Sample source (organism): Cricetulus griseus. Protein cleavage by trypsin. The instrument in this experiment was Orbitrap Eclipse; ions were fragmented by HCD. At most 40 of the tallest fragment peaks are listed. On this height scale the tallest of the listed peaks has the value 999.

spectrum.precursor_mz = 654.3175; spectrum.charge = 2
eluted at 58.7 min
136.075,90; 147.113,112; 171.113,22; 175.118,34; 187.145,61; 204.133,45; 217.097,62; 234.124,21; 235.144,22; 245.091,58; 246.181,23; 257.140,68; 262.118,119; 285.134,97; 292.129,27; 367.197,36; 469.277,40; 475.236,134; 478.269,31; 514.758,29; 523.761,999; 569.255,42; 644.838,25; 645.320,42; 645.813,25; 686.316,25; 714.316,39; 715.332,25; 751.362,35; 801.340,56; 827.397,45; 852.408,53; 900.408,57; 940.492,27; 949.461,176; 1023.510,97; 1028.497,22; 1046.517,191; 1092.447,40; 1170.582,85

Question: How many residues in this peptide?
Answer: Its length is 12 residues.

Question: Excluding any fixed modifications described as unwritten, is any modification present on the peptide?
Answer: Nope.

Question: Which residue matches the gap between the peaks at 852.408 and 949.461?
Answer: The spacing comes out at 97.053. That corresponds to proline (P), residue mass 97.053.

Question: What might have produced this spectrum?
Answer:
- FNPPTGTDTMVK, probability 99%

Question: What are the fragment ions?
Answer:
m/z 147.113: y1
m/z 234.124: a2
m/z 245.091: b2-17
m/z 246.181: y2
m/z 262.118: b2
m/z 475.236: y9^2
m/z 478.269: y4
m/z 514.758: y10-18^2
m/z 523.761: y10^2
m/z 569.255: PPTGTD internal
m/z 751.362: y7
m/z 852.408: y8
m/z 949.461: y9
m/z 1028.497: y10-18
m/z 1046.517: y10